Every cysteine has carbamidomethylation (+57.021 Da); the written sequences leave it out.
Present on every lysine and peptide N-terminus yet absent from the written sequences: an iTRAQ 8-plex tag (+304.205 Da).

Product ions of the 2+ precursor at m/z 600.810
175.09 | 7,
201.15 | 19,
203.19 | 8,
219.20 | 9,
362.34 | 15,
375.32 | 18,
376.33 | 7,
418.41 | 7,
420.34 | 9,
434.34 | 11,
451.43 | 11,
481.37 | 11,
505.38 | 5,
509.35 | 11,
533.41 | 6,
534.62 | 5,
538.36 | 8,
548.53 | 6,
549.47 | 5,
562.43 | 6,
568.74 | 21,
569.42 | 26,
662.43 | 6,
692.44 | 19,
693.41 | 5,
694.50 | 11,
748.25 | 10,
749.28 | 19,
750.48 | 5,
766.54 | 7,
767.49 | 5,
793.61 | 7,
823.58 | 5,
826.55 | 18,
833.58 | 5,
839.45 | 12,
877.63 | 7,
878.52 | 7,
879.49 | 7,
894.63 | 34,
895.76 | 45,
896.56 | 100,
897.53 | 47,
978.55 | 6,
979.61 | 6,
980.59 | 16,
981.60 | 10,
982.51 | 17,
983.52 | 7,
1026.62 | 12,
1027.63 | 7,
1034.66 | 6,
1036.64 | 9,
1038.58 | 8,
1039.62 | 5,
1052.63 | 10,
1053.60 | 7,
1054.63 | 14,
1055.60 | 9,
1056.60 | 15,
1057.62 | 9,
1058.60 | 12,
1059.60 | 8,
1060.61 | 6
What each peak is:
  175.09 y1+
  375.32 y3+
  692.44 y6+
  839.45 y7+
  420.34 y7++
  362.34 b1+
  509.35 b2+
  826.55 b5+
  1026.62 b7+
  879.49 b6-H2O+
  481.37 a2+
  693.41 y6+ M+1
  1027.63 b7+ M+1
Interpretation: GFSTEAER (probable)
Mods: only the fixed ones; Share of listed intensity explained: 19%

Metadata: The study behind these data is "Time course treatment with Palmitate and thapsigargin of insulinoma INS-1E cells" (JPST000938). Sample origin: Rattus rattus. Sample conditions: material: INS-1E insulinoma cells; strain: INS-1E. Digestion: trypsin. The fragmentation method was CID, and the measurements were made on LTQ Orbitrap Velos. Fragments were measured at unit resolution, so match them within 0.5 m/z.